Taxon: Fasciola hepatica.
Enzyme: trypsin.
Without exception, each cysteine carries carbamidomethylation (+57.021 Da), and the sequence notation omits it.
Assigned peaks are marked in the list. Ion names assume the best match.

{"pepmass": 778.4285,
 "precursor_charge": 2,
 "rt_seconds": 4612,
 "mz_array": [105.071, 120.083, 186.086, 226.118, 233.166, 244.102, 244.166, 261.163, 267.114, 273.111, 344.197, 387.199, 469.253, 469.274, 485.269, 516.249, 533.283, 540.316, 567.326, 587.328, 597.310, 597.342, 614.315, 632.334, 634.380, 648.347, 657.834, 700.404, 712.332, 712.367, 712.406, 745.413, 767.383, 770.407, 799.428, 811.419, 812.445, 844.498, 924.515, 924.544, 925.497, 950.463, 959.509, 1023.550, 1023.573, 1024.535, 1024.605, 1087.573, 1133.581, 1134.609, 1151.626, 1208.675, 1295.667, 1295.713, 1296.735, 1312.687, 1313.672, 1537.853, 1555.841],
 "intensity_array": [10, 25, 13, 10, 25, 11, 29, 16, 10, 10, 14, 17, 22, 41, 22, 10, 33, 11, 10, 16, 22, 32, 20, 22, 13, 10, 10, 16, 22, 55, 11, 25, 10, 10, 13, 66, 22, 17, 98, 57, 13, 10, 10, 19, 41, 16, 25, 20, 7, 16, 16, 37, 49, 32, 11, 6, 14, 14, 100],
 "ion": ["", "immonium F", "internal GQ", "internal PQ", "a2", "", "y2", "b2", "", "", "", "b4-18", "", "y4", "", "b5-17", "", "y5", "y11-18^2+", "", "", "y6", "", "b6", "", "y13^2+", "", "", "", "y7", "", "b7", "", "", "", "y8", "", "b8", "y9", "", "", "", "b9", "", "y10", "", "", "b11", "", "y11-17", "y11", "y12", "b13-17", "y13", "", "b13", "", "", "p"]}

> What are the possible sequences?
FLSGQVLVDGAPQPK [almost certain, 99%]

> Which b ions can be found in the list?
b2, b6, b7, b8, b9, b11 and b13.

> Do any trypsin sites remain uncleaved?
No missed sites.

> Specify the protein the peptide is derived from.
Placenta-specific ATP-binding cassette transporter (D915_006162, A0A4E0R840), residues 324 to 338 (other genes whose proteins hold it: 1).